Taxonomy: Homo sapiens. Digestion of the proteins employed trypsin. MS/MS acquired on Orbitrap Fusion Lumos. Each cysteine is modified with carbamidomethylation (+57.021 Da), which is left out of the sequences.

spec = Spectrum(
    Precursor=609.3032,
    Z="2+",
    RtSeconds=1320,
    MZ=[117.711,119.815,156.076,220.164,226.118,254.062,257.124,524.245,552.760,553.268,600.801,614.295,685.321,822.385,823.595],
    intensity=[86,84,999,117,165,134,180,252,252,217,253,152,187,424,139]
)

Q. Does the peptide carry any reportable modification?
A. None to report.

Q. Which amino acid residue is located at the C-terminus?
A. Histidine, H.

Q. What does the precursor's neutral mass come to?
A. M = (m/z − 1.00728) × 2 = 1216.592 Da.

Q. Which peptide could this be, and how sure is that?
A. IGPQHAATNATH
Confidence: firm, 99%

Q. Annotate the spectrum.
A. y1 (156.076) | internal PQ (226.118) | y2 (257.124) | y10++ (524.245) | y11++ (552.760) | p-NH3++ (600.801) | y6 (614.295) | y7 (685.321) | y8 (822.385)

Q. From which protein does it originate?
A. Ras-related protein Rab-2A (RAB2A, P61019), residues 187 to 198.

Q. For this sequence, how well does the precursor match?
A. The theoretical value, m/z 609.3047, yields a relative error of -2.5 ppm.

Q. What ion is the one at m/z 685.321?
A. The ion y7 gives the peak at m/z 685.321; it corresponds to the last 7 residues (AATNATH), charge 1+.